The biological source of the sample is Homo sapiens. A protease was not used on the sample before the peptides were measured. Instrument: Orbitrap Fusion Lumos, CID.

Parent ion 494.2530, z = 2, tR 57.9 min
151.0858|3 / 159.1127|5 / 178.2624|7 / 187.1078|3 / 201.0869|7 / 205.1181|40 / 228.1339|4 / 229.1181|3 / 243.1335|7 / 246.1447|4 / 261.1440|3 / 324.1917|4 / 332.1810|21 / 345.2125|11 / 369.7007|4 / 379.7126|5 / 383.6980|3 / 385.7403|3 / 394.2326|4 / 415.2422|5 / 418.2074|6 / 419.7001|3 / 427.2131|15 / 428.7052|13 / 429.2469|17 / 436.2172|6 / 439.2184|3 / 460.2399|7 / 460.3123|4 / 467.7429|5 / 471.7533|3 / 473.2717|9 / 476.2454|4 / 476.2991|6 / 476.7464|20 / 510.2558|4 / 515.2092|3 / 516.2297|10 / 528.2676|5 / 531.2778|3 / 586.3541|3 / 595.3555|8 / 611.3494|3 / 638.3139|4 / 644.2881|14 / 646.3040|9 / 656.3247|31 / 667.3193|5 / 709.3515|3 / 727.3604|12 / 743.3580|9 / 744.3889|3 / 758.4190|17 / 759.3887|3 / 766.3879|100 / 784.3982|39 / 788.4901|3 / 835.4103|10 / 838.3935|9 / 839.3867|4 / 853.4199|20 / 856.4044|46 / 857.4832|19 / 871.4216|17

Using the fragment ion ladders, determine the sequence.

The precursor appears at m/z 494.2530 with charge 2+; its neutral mass is 986.491 Da.

Start at 19.018 (water plus a proton) and follow the y series from the C-terminus:
y2 261.1440: +242.1262 = a gap that could be E + L/I, or K + N
y3 332.1810: +71.0370 = A
y4 460.2399: +128.0589 = Q
y5 531.2778: +71.0379 = A
y6 646.3040: +115.0262 = D
y7 759.3887: +113.0847 = L/I
MH+ exceeds the last y ion by 228.11, corresponding to a gap that could be D + L/I, or E + V, or M + P

b ladder from the N-terminus, baseline proton = 1.007:
b2 229.1181: +228.1108 = a gap that could be D + L/I, or E + V, or M + P
b 528.2676: +299.1495 = a gap that could be L/I + W
b 656.3247: +128.0571 = Q
b 727.3604: +71.0357 = A
b 856.4044: +129.0440 = E
Gap from the last b ion to MH+ - H2O: 113.08 = L/I

These steps get as far as [gap 228.1108]LDAQAEL, leaving the gaps open. Leu and Ile weigh the same, so both are written L.

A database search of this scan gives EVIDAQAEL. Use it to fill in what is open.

- EV: calculated 228.111, observed 228.1108
Total: 986.492 Da calculated, 986.491 Da from the precursor.

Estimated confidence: 99%
Marked peaks:
229.1181 → b2
243.1335 → y2-H2O
261.1440 → y2
324.1917 → b3-H2O
332.1810 → y3
439.2184 → b4-H2O
460.2399 → y4
510.2558 → b5-H2O
528.2676 → b5
531.2778 → y5
638.3139 → b6-H2O
646.3040 → y6
656.3247 → b6
709.3515 → b7-H2O
727.3604 → b7
759.3887 → y7
838.3935 → b8-H2O
856.4044 → b8
Apparently also in the isolation window: DASEIQVQV (2+), giving y2 246.1447, y3 345.2125, y4 473.2717, b5 516.2297, y5 586.3541, b6 644.2881, b7 743.3580